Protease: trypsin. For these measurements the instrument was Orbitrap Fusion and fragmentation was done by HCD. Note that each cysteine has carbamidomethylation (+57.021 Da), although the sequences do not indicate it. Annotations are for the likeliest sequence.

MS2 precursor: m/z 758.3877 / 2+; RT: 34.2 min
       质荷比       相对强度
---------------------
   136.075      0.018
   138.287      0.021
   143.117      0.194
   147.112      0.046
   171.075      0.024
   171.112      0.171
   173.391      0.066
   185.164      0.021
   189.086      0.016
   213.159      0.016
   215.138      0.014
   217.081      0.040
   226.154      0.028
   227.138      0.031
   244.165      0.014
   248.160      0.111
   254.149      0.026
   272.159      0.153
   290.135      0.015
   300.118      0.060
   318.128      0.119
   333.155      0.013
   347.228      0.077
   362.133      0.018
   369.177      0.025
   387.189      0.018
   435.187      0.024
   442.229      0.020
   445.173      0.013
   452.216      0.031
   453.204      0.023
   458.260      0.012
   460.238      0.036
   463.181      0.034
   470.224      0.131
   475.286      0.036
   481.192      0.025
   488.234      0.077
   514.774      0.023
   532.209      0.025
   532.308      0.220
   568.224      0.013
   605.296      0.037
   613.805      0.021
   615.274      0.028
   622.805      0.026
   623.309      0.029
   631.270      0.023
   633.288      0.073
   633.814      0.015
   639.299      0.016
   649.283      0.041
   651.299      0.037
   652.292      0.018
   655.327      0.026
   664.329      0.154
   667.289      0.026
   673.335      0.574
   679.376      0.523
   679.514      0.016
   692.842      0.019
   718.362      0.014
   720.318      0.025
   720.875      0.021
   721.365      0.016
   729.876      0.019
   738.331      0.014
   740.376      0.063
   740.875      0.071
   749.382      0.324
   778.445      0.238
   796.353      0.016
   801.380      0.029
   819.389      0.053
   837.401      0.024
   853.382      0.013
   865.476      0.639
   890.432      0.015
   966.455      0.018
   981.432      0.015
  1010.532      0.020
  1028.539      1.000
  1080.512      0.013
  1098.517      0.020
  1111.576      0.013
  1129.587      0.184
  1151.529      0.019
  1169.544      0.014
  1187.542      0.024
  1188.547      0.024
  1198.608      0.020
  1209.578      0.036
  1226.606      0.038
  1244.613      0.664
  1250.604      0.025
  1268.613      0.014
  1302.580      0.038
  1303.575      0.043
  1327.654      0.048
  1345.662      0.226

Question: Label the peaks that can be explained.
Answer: 136.08 = Y immonium | 143.12 = a2 | 147.11 = y1 | 171.11 = b2 | 189.09 = internal-TN[+0.9840]-28 | 215.14 = internal-LT | 217.08 = internal-TN[+0.9840] | 244.17 = a3 | 248.16 = y2 | 254.15 = b3-18 | 272.16 = b3 | 300.12 = internal-TN[+0.9840]T-18 | 318.13 = internal-TN[+0.9840]T | 333.16 = internal-FGQ | 347.23 = y3 | 369.18 = b4-18 | 387.19 = b4 | 458.26 = y4-17 | 460.24 = a5 | 470.22 = b5-18 | 475.29 = y4 | 481.19 = internal-TN[+0.9840]TY | 488.23 = b5 | 514.77 = y9^2 | 532.31 = y5 | 613.81 = y11-18^2 | 622.81 = y11^2 | 623.31 = y11^2 M+1 | 633.29 = b6-18 | 651.30 = b6 | 664.33 = y12-18^2 | 673.34 = y12^2 | 679.38 = y6 | 720.32 = b7-18 | 720.88 = y13-18^2 | 721.37 = y13-17^2 | 729.88 = y13^2 | 738.33 = b7 | 749.38 = precursor-18^2 | 778.45 = y7 | 819.39 = b8-18 | 837.40 = b8 | 865.48 = y8 | 966.46 = b9-18 | 1010.53 = y9-18 | 1028.54 = y9 | 1111.58 = y10-18 | 1129.59 = y10 | 1151.53 = b11-18 | 1169.54 = b11 | 1226.61 = y11-18 | 1244.61 = y11 | 1250.60 = b12-18 | 1268.61 = b12 | 1327.65 = y12-18 | 1345.66 = y12

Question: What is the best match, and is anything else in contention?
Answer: GLTN[+0.9840]TYSVFGQVTK, 99%